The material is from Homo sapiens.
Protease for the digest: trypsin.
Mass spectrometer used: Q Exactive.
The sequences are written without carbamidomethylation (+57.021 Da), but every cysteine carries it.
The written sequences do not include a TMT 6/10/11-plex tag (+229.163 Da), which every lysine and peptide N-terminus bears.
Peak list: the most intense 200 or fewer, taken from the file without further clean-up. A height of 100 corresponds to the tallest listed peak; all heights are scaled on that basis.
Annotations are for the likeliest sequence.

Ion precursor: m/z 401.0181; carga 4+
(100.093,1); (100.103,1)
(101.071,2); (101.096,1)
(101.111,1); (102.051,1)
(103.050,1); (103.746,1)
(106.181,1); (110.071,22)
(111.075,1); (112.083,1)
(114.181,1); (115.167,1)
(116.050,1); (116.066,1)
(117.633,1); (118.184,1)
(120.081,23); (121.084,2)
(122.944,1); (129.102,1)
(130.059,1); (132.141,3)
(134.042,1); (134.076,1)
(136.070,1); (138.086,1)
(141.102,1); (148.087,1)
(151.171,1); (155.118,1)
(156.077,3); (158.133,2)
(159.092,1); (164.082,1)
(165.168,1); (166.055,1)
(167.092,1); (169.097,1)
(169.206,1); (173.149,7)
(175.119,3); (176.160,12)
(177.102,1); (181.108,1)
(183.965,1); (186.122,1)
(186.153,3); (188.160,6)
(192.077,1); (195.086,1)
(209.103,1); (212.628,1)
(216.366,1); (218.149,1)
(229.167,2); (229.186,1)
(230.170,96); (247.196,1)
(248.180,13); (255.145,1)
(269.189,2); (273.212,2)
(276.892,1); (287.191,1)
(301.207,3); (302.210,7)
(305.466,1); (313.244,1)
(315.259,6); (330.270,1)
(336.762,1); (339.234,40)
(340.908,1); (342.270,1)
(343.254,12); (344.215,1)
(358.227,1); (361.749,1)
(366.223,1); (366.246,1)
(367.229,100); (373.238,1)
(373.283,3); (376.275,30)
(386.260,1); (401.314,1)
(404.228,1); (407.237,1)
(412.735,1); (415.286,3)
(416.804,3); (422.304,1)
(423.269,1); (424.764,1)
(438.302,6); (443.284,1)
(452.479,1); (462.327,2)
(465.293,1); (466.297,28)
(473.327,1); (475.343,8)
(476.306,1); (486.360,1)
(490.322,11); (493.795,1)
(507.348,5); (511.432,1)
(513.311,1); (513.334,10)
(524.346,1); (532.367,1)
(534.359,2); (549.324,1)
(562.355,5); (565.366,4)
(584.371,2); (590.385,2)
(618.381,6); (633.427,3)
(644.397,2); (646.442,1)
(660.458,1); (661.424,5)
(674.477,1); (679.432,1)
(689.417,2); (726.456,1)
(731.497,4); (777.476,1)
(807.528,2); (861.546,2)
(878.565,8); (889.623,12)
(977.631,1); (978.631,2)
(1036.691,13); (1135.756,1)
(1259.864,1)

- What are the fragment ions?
  110.071,Imm-H
111.075,Imm-H isotope
120.081,Imm-F
121.084,Imm-F isotope
230.170,tag ion
339.234,a1
367.229,b1
376.275,y1
415.286,internal-GK
416.804,y3^2
438.302,a2
466.297,b2
475.343,y2
534.359,p^3
562.355,internal-FGK
565.366,b3
661.424,internal-VFGK
889.623,y4
1036.691,y5
1135.756,y6

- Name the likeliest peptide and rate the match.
  HVVFGKVK
Certainty: very high, 99%

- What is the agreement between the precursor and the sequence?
  m/z (calc) = 401.0181; error = 0.0 ppm.

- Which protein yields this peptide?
  Peptidyl-prolyl cis-trans isomerase A (PPIA, P62937), residues 126 to 133.

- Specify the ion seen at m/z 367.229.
  The annotation at m/z 367.229 is b1, which stands for the first residue (H), charge 1+.